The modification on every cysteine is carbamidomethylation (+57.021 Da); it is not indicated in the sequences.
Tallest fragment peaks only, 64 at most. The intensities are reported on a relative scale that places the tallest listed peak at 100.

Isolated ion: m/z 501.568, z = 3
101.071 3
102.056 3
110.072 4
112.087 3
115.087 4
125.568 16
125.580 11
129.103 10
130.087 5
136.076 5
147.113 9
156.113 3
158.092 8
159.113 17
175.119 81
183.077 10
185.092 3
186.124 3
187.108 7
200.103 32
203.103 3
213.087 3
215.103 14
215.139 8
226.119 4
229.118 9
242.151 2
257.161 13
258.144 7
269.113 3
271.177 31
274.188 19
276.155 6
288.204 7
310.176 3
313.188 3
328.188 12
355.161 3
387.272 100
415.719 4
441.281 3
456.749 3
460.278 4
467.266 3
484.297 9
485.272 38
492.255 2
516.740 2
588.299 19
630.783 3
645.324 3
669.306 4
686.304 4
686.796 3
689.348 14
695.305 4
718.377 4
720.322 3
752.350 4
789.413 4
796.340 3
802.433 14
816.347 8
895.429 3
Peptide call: IENNHVQNYDEK (90%)
PTMs: none
Theoretical neutral mass: 1501.6797 Da
Intensity explained: 12%
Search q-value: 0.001
Taxon: Gallus gallus
Neutral mass: 1501.682 Da
Fragment assignments:
101.071 → immonium Q
102.056 → immonium E
110.072 → immonium H
129.103 → y1-H2O
130.087 → y1-NH3
136.076 → immonium Y
147.113 → y1
215.139 → a2
258.144 → y2-H2O
269.113 → y4-NH3++
276.155 → y2
516.740 → y8++
630.783 → y10++
686.304 → y11-H2O++
686.796 → y11-NH3++
695.305 → y11++
796.340 → y6

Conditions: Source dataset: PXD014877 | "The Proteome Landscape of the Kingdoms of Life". The sample: organism: Gallus gallus; fraction: high-pH fraction 7. Proteins were cut into peptides with trypsin. Instrument: Q Exactive; fragmentation: HCD.